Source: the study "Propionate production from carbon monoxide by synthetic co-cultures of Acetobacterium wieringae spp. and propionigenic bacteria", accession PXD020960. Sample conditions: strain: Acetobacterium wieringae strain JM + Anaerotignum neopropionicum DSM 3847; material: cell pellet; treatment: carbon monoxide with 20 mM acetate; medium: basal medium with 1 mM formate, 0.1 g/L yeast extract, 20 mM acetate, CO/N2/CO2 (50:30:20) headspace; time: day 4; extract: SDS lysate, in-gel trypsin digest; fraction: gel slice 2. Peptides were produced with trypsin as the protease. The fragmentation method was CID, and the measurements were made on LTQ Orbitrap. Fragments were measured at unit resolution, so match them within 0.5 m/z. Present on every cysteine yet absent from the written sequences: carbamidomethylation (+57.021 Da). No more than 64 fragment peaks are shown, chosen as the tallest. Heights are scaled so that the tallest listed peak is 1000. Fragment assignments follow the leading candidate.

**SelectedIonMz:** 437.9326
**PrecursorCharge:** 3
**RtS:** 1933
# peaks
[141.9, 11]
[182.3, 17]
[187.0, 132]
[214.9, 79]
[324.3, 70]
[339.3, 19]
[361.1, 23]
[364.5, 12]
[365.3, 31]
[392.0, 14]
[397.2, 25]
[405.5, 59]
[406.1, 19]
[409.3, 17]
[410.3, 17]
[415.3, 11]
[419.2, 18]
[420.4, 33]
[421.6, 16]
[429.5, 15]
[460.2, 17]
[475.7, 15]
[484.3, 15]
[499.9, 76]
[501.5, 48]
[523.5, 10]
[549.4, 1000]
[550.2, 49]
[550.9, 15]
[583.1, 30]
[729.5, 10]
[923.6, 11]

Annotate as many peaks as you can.
187.0 a2, 214.9 b2, 365.3 y7 2+, 397.2 b7-H2O 2+, 499.9 y9 2+, 549.4 y10 2+

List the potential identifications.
{"DVVRLPMGVVVK": 0.99}

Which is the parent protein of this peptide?
CO-methylating acetyl-CoA synthase (ACWI_32100, A0A1F2PDM8, Acetobacterium wieringae), residues 372 to 383 (not unique: other genes encoding it, 1).

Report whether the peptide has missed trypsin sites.
1 skipped, after R4.